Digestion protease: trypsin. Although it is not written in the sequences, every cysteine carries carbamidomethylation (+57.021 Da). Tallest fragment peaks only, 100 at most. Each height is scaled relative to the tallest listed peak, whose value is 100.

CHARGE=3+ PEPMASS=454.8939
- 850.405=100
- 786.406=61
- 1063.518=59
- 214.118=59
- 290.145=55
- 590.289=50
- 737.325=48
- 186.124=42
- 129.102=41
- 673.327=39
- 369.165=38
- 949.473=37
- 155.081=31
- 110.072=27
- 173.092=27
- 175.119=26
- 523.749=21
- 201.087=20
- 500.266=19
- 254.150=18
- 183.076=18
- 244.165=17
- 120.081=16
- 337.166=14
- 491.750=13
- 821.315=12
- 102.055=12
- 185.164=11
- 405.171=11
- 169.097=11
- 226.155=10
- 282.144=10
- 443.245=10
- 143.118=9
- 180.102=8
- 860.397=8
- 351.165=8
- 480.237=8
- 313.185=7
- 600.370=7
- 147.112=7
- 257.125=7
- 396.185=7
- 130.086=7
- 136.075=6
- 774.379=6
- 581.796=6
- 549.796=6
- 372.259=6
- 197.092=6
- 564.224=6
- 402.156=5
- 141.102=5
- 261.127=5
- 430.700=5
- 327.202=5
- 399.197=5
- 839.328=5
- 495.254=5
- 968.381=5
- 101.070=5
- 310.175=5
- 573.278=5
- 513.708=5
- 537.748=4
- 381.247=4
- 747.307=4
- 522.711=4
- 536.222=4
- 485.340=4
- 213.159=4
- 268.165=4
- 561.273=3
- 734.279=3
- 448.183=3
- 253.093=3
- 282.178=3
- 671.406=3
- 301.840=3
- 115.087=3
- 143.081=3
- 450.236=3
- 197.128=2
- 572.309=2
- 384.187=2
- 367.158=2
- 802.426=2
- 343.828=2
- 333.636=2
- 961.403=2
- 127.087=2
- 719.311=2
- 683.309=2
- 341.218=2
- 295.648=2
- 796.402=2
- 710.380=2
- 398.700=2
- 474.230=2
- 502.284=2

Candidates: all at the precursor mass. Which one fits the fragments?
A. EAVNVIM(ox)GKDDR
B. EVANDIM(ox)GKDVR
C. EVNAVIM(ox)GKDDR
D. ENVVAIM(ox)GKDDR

Selected: A, EAVNVIM(ox)GKDDR. Matched b and y fragment ions: 12 for A, 3 for B, 9 for C and 8 for D.

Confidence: firm
What each peak is:
102.055  a1
173.092  a2
175.119  y1
183.076  b2-H2O
185.164  internal-VI-CO
186.124  internal-GK
201.087  b2
213.159  internal-VI
214.118  internal-VN
261.127  internal-IM(ox)
282.144  b3-H2O
290.145  y2
295.648  y5²⁺
313.185  internal-VNV
327.202  internal-NVI
337.166  y6-CH4SO²⁺
369.165  y6²⁺
396.185  b4-H2O
405.171  y3
448.183  internal-M(ox)GKD
495.254  b5-H2O
523.749  y9-NH3²⁺
549.796  y10-CH4SO²⁺
573.278  y10-NH3²⁺
581.796  y10²⁺
590.289  y5
673.327  y6-CH4SO
719.311  y6-H2O
737.325  y6
786.406  y7-CH4SO
850.405  y7
949.473  y8
1063.518  y9